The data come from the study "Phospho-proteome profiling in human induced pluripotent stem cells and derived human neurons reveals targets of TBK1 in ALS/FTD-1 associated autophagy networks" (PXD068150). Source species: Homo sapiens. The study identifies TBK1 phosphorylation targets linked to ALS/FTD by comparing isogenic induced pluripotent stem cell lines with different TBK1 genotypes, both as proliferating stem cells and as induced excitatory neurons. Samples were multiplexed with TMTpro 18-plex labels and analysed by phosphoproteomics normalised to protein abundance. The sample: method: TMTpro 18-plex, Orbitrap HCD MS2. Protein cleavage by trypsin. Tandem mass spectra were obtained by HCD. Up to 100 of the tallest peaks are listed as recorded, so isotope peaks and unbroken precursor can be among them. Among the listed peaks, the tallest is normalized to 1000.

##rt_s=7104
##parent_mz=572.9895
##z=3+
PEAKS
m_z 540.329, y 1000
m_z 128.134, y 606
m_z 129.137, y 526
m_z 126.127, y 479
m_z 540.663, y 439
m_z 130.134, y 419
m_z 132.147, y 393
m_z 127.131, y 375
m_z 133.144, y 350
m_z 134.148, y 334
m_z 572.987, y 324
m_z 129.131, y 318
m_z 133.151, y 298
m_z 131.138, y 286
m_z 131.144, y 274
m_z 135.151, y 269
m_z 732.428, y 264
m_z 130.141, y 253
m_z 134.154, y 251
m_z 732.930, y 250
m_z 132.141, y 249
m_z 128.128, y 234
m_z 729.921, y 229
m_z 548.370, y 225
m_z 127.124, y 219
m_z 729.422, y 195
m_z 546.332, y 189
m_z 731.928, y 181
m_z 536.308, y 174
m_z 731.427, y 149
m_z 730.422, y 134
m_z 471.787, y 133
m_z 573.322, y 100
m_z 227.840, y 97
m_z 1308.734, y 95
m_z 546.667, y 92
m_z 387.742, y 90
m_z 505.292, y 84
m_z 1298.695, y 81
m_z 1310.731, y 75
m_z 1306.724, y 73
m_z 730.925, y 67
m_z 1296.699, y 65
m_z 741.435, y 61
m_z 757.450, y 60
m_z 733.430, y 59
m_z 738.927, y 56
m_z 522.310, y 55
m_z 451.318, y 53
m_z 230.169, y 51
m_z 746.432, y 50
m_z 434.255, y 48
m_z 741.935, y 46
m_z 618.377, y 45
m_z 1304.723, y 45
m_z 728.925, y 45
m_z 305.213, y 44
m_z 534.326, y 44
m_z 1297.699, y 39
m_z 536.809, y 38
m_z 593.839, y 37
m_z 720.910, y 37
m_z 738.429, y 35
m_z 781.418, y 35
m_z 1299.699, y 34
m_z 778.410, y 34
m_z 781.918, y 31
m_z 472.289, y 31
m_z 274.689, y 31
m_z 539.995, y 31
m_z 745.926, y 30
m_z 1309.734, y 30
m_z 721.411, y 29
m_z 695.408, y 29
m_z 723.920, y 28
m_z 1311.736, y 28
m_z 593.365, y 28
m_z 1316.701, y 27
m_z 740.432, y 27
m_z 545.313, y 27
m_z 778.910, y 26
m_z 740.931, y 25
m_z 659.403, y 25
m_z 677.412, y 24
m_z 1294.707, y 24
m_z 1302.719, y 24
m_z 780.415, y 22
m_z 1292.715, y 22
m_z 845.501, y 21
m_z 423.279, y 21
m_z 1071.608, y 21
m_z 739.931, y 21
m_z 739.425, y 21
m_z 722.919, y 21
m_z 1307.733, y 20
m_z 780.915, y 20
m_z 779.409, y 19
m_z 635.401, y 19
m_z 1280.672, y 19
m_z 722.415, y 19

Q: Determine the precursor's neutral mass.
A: In daltons, 1715.947, from (m/z − 1.00728) × 3.

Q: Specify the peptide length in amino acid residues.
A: Peptide length = 9 residues.

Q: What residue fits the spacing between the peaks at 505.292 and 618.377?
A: For a gap of 113.085, the match is leucine or isoleucine (L/I), with residue mass 113.084.

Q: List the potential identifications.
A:
* (+304.21)-EALRVS(+79.97)EPK(+304.21) (firm)

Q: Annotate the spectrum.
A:
126.127  reporter
127.124  reporter
127.131  reporter
128.128  reporter
128.134  reporter
129.131  reporter
129.137  reporter
130.134  reporter
130.141  reporter
131.138  reporter
131.144  reporter
132.141  reporter
132.147  reporter
133.144  reporter
133.151  reporter
134.148  reporter
134.154  reporter
135.151  reporter
274.689  y2++
305.213  tag ion
387.742  b4++
434.255  b1
451.318  y1
471.787  b6-H3PO4++
472.289  b6-H3PO4++ iso1
505.292  b2
536.308  b7-H3PO4++
536.809  b7-H3PO4++ iso1
540.329  parent-H3PO4+++
540.663  parent-H3PO4+++ iso1
548.370  y2
572.987  parent+++
573.322  parent+++ iso1
593.365  y8-H3PO4++
618.377  b3
659.403  y3-H2O
677.412  y3
746.432  y4-H3PO4
757.450  b4-NH3
845.501  y5-H3PO4
1071.608  b7-H3PO4

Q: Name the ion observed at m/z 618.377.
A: The identity of the m/z 618.377 peak is b3: the first 3 residues (EAL), charge 1+.

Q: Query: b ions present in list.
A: b1, b2, b3 and b4.

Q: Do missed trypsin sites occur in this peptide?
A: Number missed: 1, directly after R4.

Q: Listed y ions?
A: y1, y2 and y3.